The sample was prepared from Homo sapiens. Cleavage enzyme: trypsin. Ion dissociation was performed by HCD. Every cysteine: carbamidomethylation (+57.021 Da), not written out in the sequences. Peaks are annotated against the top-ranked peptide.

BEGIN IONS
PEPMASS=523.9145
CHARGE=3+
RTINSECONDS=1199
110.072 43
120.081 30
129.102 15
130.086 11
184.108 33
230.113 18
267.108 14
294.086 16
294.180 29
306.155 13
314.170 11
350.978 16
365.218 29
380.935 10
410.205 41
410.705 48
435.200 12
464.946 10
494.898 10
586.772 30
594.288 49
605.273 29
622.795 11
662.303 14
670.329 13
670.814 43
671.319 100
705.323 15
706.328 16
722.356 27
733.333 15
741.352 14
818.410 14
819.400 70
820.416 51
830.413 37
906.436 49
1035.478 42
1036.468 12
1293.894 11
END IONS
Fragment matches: 294.180 (y2), 365.218 (y3), 594.288 (y5), 722.356 (y6), 819.400 (y7), 410.205 (y7++), 906.436 (y8), 1035.478 (y9), 586.772 (y10++), 670.814 (y12++), 230.113 (b3), 129.102 (y1-H2O), 130.086 (y1-NH3), 705.323 (y6-NH3), 662.303 (y12-NH3++), 733.333 (b8-H2O), 267.108 (int. HE), 306.155 (int. PAH), 435.200 (int. PAHE), 110.072 (imm H), 120.081 (imm F)
Peptide: AGTPAHESPQNN[+0.9840]AFK - 70%; or AGTPAHESPQN[+0.9840]NAFK - 30%
The peaks do not settle the modification site.
From protein: Protein FAM13C (FAM13C, Q8NE31); Organism: Homo sapiens; Precursor neutral mass: 1568.722 Da